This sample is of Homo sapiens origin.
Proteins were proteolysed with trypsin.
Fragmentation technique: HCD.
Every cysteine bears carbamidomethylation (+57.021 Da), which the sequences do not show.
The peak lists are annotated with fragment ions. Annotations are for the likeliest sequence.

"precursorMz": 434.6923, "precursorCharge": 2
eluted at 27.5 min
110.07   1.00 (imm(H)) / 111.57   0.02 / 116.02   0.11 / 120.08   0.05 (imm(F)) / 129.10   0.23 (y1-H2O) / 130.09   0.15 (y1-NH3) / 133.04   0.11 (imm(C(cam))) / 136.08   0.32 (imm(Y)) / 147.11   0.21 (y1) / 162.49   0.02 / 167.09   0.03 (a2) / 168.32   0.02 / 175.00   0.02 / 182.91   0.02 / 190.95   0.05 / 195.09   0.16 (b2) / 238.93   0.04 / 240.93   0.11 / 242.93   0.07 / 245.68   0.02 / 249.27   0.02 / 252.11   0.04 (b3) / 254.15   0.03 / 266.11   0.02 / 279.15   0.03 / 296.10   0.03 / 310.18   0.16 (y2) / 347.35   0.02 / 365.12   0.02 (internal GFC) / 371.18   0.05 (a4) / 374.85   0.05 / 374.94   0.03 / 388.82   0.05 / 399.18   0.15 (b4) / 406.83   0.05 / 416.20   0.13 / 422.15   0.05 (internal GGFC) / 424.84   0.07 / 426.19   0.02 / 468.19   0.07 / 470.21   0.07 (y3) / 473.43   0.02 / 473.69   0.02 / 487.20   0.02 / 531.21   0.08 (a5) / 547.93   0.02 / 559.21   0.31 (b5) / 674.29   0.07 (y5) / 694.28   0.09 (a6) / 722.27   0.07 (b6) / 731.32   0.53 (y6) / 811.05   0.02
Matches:
- HGGFCYK	confident, 99%
Modifications: only the fixed ones
Intensity explained: 77%
Cleavages seen: 6 of 6
Protein match: Secretory phospholipase A2 receptor (PLA2R1, Q13018)
Neutral mass: 867.370 Da